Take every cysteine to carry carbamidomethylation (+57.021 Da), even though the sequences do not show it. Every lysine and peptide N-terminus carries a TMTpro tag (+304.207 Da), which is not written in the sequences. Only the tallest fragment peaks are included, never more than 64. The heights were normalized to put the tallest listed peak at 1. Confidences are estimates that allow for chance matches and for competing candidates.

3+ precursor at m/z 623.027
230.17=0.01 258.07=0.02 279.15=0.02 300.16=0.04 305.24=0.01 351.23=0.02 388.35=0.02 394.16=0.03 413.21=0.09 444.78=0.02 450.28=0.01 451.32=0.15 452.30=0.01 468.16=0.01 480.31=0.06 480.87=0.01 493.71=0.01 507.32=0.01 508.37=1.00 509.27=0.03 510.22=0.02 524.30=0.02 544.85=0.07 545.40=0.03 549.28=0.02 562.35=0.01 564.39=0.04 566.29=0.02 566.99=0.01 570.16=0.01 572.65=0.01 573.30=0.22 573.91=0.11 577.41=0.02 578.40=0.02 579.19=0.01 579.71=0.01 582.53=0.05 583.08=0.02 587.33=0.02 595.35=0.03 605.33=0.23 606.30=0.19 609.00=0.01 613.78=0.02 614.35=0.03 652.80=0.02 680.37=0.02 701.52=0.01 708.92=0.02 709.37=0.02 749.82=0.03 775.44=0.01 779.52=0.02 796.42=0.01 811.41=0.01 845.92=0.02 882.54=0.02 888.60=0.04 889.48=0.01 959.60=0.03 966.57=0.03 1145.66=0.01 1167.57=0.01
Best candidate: IDELLAEGVDGK
Match probability: 0.99
Next best: none found
Mods: only the fixed ones
Molecular formula: C70[13C]14H141N15[15N]4O27
Matched intensity: 60%
Protein match: Phosphoglycerate kinase (pgk, A0A291Q5S5)
Location: 4-15
Precursor neutral mass: 1866.059 Da
Peptide ends: one end was not made by the enzyme
Peaks accounted for:
m/z 508.37: y2
m/z 605.33: y3-H2O
m/z 573.30: b8 2+
m/z 451.32: y1
m/z 544.85: b7 2+
m/z 480.31: b6 2+
m/z 888.60: b5
m/z 564.39: b8-H2O 2+
m/z 509.27: y2 isotope
m/z 959.60: b6
m/z 613.78: b9-H2O 2+
m/z 889.48: b5 isotope
m/z 452.30: y1 isotope

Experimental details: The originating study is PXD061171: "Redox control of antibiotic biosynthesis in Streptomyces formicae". The sample comes from Streptomyces formicae. Sample details: material: whole-cell biomass; medium: SFM agar; time: 5 days growth. Protease used: trypsin. Setup: Orbitrap Eclipse, CID. Fragment m/z values are accurate only to about 0.5.